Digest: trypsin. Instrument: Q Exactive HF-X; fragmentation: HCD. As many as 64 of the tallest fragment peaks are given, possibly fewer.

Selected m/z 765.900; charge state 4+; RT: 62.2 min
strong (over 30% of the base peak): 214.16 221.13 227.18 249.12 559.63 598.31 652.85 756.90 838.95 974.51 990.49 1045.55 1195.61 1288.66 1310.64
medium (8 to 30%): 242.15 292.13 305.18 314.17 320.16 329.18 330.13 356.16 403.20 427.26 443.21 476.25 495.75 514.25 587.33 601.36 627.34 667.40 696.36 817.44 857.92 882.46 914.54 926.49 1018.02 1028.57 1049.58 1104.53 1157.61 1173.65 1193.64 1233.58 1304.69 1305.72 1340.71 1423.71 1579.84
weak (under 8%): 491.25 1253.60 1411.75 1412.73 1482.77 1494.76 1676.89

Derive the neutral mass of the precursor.
The neutral mass is 3059.571 Da, from (m/z − 1.00728) × 4.

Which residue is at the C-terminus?
K (lysine).

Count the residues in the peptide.
Length: 31 residues.

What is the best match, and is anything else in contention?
{"ALEEALSIQASPSSPPAAFGSPEGVGGHLRK": "99%"}

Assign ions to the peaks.
667.40: y(6) | 1049.58: y(10) | 1193.64: y(12) +GS | 1340.71: y(13) +F | 1411.75: y(14) +A | 1482.77: y(15) +A | 1579.84: y(16) +P | 1676.89: y(17) +P | 838.95: y(17)^2 | 559.63: y(17)^3 | 882.46: y(18)^2 +S | 974.51: y(20)^2 +PS | 1018.02: y(21)^2 +S | 314.17: b(3) +ALE | 443.21: b(4) +E | 514.25: b(5) +A | 627.34: b(6) +L | 696.36: b(7)-H2O | 292.13: internal-FGS | 329.18: internal-SIQ | 330.13: internal-EEA
Probable co-eluting peptide: TFATYGYALDPSLDNHQVSAK/3 at m/z 766.71, with 249.12: b(2) | 305.18: y(3) | 320.16: b(3) | 1195.61: y(11) | 1310.64: y(12) | 1423.71: y(13) | 1494.76: y(14)